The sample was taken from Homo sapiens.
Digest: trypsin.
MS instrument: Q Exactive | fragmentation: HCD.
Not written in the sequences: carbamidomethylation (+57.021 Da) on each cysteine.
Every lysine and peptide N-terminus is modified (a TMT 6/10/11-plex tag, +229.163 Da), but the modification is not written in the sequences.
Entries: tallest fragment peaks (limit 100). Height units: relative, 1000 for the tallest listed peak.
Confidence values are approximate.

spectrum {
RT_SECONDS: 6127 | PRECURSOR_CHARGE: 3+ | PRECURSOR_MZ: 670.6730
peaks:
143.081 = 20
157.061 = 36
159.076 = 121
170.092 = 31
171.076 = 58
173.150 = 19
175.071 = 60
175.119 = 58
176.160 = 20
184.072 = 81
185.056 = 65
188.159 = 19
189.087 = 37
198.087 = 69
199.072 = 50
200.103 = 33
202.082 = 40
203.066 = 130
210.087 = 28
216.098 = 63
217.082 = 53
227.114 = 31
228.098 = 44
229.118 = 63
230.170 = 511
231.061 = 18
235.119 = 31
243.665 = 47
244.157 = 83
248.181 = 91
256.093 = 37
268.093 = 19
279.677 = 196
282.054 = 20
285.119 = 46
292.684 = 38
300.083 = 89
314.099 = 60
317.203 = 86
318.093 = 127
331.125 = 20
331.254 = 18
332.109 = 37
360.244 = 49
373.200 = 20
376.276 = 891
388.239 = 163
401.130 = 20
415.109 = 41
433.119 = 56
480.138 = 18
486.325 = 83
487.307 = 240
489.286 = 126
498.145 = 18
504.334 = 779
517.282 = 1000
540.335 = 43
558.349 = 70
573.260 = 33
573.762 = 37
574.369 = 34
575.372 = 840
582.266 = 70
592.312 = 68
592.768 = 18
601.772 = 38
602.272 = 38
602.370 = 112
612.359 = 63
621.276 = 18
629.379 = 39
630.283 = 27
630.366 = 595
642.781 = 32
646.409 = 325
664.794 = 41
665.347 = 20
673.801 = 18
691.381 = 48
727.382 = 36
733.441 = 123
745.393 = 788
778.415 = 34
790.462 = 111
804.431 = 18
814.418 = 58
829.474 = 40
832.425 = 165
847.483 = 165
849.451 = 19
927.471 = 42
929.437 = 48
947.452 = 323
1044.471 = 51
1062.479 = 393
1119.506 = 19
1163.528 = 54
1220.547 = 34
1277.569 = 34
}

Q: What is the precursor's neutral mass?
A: Neutral mass = 3 × (m/z − 1.00728) = 2008.997 Da.

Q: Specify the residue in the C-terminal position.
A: Lysine [K].

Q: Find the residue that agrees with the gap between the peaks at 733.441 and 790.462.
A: gap=57.021; residue=glycine (G); residue mass=57.021

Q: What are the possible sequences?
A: SAEIDSDDTGGSAAQK (prob. 99%)

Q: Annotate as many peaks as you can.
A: b3 = 517.282 | y1 = 376.276 | y3 = 575.372 | b5 = 745.393 | y2 = 504.334 | b4 = 630.366 | tag ion = 230.170 | b8 = 1062.479 | y4 = 646.409 | b7 = 947.452 | y2-NH3 = 487.307 | y3-NH3++ = 279.677 | b6 = 832.425 | y7 = 847.483 | b2 = 388.239 | internal DS = 203.066 | internal DSD = 318.093 | a3 = 489.286 | y5 = 733.441 | internal TG = 159.076 | a4 = 602.370 | y6 = 790.462 | internal DSD-H2O = 300.083 | b1 = 317.203 | y2-NH3++ = 244.157 | y2-H2O = 486.325 | internal GGS-H2O = 184.072 | y3-NH3 = 558.349 | internal TGG-H2O = 198.087 | internal DS-H2O = 185.056 | internal TGG = 216.098 | internal ID = 229.118 | b4-H2O = 612.359 | internal DS-CO = 175.071 | internal DDT-H2O = 314.099 | b6-H2O = 814.418 | internal DSDD = 433.119 | b9 = 1163.528 | internal DT = 217.082 | b8-H2O = 1044.471 | internal DT-H2O = 199.072 | a2 = 360.244 | b7-H2O = 929.437 | internal GGS = 202.082 | y7-H2O = 829.474 | y4-NH3 = 629.379 | internal DT-CO = 189.087 | internal DDT = 332.109 | b5-H2O = 727.382 | b11 = 1277.569 | b10 = 1220.547 | internal AQ = 200.103 | internal AA = 143.081 | internal DTGG = 331.125 | a6 = 804.431 | internal DD = 231.061

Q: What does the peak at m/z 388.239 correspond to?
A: Assignment for m/z 388.239: b2, i.e. the first 2 residues (SA), charge 1+.

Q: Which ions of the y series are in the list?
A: y1, y2, y3, y4, y5, y6 and y7.

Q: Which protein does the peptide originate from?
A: Kinesin-1 heavy chain (KIF5B, P33176), residues 814 to 829.

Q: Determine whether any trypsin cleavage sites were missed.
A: None present.